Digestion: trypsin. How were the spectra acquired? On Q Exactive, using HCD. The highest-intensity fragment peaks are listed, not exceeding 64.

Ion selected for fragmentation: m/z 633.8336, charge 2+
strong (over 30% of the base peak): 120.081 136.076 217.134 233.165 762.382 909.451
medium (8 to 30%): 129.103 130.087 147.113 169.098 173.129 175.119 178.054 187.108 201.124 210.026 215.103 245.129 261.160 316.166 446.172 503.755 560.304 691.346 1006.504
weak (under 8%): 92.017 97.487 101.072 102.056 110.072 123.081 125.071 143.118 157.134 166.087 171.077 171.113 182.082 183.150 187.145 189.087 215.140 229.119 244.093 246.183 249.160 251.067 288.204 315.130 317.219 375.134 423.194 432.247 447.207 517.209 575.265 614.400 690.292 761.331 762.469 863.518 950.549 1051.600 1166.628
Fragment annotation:
147.113: y1+
246.183: y2+
317.219: y3+
432.247: y4+
560.304: y5+
691.346: y6+
762.382: y7+
909.451: y8+
1006.504: y9+
503.755: y9++
261.160: b2+
129.103: y1-H2O+
130.087: y1-NH3+
233.165: a2+
143.118: int AV-CO
171.113: int AV
217.134: int PF-CO
244.093: int QD
245.129: int PF
315.130: int QDA
316.166: int PFA
375.134: int MQD
446.172: int AMQD
447.207: int PFAM
575.265: int PFAMQ
690.292: int PFAMQD
101.072: imm Q
120.081: imm F
Interpretation: FLPFAMQDAVK
Confidence: 99%
Intensity explained: 65%
Cleavages seen: 9 of 10
Observed mass: 1265.653 Da
Stretches of unproven order: F1-L2